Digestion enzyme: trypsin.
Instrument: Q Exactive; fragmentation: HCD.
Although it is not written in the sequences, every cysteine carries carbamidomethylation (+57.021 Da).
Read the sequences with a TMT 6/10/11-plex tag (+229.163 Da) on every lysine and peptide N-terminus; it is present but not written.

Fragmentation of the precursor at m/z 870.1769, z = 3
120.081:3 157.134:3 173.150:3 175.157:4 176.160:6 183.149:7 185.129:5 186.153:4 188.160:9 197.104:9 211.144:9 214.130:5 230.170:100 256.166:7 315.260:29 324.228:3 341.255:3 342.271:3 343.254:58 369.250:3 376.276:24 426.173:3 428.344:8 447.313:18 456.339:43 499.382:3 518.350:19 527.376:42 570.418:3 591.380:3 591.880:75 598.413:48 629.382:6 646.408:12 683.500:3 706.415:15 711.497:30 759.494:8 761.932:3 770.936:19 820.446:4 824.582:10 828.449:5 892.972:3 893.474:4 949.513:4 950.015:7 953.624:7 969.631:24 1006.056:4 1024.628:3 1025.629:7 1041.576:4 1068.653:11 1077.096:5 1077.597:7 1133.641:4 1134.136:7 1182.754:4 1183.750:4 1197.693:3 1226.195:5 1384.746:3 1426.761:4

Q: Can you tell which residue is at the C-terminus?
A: Lysine, i.e. K.

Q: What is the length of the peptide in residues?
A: The peptide has 21 residues.

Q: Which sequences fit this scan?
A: LLAALLEDEGGN(+0.98)GRPLLQAAK 0.99

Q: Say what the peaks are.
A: 230.17 = cleaved tag | 591.88 = y9++ | 343.25 = b1+ | 598.41 = b4+ | 456.34 = b2+ | 527.38 = b3+ | 711.50 = b5+ | 315.26 = a1+ | 376.28 = y1+ | 969.63 = y7+ | 770.94 = y13++ | 518.35 = y3+ | 447.31 = y2+ | 706.42 = y12++ | 646.41 = y4+ | 1068.65 = b8+ | 824.58 = b6+ | 211.14 = int(PL) | 428.34 = a2+ | 759.49 = y5+ | 953.62 = b7+ | 1077.60 = y19++ isotope | 183.15 = int(PL-CO) | 1134.14 = y20++ isotope | 256.17 = int(LAA) | 950.02 = y16++ isotope | 629.38 = y4-NH3+ | 828.45 = y14++ | 185.13 = int(LA) | 1077.10 = y19++ | 214.13 = int(GR) | 1426.76 = b12+ | 893.47 = y15++ isotope | 949.51 = y16++ | 1183.75 = y9+ isotope | 1182.75 = y9+ | 1006.06 = y17++ | 820.45 = b14++ | 1041.58 = y18++ | 1133.64 = y20++ | 499.38 = a3+ | 324.23 = int(PLL) | 1197.69 = b9+ | 892.97 = y15++ | 157.13 = int(LA-CO) | 570.42 = a4+ | 683.50 = a5+ | 369.25 = int(LAAL) | 761.93 = y13-H2O++

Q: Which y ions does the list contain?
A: y1, y2, y3, y4, y5, y7, y9, y12, y13, y14, y15, y16, y17, y18, y19 and y20.

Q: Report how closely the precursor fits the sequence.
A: Theory gives m/z 870.1740; the error is then +3.3 ppm.